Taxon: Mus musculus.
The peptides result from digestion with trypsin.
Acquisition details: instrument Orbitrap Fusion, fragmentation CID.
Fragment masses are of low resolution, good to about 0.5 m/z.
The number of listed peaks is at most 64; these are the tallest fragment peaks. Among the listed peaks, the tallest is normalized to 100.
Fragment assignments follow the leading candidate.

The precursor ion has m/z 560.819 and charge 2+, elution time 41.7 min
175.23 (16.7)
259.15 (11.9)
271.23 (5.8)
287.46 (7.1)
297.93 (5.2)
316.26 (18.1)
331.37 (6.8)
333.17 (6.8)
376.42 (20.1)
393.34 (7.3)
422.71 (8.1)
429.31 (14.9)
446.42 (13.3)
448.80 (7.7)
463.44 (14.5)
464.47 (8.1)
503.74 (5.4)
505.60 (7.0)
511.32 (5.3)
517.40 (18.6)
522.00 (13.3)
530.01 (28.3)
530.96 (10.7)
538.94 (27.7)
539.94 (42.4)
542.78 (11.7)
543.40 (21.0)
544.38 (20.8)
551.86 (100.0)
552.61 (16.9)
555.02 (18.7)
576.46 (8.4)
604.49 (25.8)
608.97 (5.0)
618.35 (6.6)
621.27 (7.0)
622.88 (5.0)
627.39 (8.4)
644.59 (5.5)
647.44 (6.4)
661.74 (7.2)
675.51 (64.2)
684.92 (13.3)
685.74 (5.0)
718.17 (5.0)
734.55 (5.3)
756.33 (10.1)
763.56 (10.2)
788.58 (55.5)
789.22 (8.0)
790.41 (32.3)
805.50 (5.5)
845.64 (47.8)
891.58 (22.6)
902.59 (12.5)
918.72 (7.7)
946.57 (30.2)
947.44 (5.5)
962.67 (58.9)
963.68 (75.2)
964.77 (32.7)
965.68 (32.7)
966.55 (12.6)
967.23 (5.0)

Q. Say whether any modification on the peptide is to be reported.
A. Yes. Modification entry: a TMT 6/10/11-plex tag on the N-terminus and carbamidomethylation on C2.

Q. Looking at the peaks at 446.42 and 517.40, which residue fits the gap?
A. Observed 70.98, residue mass 71.04, matched to alanine (A).

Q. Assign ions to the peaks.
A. y1 (175.23); y2-NH3 or y5(2+) (259.15); b1 (331.37); y3 (333.17); y4-NH3 (429.31); y4 (446.42); a2 (463.44); y5 (517.40); precursor-H2O(2+) (551.86); a3 (576.46); b3 (604.49); a4 (647.44); b4 (675.51); b5 (788.58); y7 (790.41); b6 (845.64); a7 (918.72); b7 (946.57); b7 isotope (947.44)

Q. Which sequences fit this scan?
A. [+229.1629]-TC[+57.0215]LALGTR
Estimated confidence: 0.98

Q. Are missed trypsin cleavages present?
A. It has none.

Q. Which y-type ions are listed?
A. y1, y3, y4, y5 and y7.

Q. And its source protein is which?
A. Sarcoplasmic/endoplasmic reticulum calcium ATPase 1 (Atp2a1, Q8R429), residues 317 to 324 (other genes whose proteins hold it: 2).

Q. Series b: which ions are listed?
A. b1, b3, b4, b5, b6 and b7.